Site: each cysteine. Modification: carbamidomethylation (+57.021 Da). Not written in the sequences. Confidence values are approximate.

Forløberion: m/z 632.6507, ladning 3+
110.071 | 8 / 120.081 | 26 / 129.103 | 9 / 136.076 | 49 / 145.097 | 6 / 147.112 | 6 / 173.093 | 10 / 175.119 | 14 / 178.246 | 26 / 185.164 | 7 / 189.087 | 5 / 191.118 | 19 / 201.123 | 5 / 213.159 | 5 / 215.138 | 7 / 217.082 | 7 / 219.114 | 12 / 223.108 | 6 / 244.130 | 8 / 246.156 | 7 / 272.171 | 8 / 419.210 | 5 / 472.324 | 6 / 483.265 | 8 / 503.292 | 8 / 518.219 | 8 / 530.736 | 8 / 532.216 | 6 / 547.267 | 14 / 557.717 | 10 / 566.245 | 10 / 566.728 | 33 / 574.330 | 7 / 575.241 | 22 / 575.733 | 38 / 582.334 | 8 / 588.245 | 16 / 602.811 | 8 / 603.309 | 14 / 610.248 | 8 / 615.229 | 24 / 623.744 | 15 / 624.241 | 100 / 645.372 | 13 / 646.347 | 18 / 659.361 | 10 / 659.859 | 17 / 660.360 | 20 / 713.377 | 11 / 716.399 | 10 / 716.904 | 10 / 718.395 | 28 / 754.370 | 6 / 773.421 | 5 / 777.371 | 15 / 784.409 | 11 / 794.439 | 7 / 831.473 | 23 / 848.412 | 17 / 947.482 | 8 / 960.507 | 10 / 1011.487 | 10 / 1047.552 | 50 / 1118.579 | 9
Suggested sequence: TAALGGVDSLYAMVQM[+15.9949]PR
Est. probability: 0.99
Elemental formula: C81H134N22O26S2; Precursor mass error: +1.1 ppm; Share of listed intensity explained: 23%; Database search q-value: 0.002; From protein: N5-carboxyaminoimidazole ribonucleotide mutase (purE, Q2RGU0); Position in protein: 91-108
Peak assignments: 136.076: immonium Y; 646.347: y5; 848.412: y7; 777.371: y6; 175.119: y1; 547.267: y4; 713.377: y6-CH4SO; 1011.487: y8; 173.093: b2; 947.482: y8-CH4SO; 244.130: b3; 582.334: y5-CH4SO; 272.171: y2; 483.265: y4-CH4SO; 754.370: b9-H2O; 145.097: a2; 419.210: y3
Further peaks fit a co-eluting peptide: FASELDMLLAR (2+), giving 219.114: b2; 246.156: y2; 472.324: y4; 718.395: y6; 831.473: y7; 1047.552: y9

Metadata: Biological source: Moorella thermoacetica ATCC 39073. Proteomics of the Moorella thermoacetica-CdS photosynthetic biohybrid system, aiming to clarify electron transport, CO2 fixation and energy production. Digestion of the proteins employed trypsin. Instrument: Orbitrap Fusion Lumos; fragmentation: HCD.